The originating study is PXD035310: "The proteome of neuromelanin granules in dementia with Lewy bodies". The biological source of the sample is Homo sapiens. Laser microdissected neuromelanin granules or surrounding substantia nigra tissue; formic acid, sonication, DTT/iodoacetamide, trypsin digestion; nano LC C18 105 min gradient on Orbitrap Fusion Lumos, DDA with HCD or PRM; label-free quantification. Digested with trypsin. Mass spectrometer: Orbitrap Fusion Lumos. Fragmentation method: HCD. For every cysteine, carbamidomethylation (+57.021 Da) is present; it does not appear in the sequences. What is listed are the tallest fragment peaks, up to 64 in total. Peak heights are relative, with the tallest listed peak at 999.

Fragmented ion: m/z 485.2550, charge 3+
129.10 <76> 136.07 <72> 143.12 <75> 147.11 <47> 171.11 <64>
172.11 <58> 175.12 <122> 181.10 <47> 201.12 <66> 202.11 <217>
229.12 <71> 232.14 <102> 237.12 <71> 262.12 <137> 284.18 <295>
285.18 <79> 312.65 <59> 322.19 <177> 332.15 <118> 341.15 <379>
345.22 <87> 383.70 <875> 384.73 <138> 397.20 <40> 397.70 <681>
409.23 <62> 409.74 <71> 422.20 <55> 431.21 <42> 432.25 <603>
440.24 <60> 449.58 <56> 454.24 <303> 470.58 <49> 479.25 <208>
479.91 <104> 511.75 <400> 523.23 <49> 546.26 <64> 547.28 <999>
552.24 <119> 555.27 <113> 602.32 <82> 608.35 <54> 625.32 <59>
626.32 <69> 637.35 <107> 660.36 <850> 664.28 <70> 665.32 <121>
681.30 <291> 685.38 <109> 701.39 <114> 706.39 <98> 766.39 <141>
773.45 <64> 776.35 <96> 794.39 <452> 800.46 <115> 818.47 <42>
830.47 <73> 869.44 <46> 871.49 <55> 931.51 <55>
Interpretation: LM(ox)KSAIGEGM(ox)TRK, favoured
Precursor neutral mass: 1452.743 Da
Fragment ions: 129.10 y1-H2O, 147.11 y1, 397.70 y7++, 454.24 y8++, 479.25 parent-H2O+++, 547.28 b5, 660.36 b6, 794.39 y7